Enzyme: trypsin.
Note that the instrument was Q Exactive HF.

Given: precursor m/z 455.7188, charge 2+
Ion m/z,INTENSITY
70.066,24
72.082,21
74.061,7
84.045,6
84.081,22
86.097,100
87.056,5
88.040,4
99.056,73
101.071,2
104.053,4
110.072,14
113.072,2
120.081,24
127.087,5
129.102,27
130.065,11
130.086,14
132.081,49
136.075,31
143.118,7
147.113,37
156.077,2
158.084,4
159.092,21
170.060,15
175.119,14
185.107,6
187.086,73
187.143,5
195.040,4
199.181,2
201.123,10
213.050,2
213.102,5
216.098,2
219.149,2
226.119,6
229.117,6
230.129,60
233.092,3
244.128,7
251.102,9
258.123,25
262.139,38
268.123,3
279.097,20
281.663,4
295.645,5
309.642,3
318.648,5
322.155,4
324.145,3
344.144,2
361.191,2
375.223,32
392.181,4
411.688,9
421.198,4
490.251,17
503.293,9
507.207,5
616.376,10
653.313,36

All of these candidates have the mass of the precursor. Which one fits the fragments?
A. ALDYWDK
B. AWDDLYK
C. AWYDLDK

Option C: AWYDLDK.

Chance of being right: 99%
Peak labels: Imm-L/I = 86.097, a2 = 230.129, y2 = 262.139, y1 = 147.113, y5 = 653.313, y3 = 375.223, Imm-Y = 136.075, y1-H2O = 129.102, b2 = 258.123, Imm-K-NH3 = 84.081, Imm-W = 159.092, int(YD) = 279.097, y4 = 490.251, y1-NH3 = 130.086, int(DL-CO) = 201.123, y6-NH3++ = 411.688, int(YD-CO) = 251.102, y2-H2O = 244.128, int(DL) = 229.117, y5-NH3++ = 318.648, int(YDLD) = 507.207, Imm-D = 88.040, int(YDL) = 392.181, int(DLD) = 344.144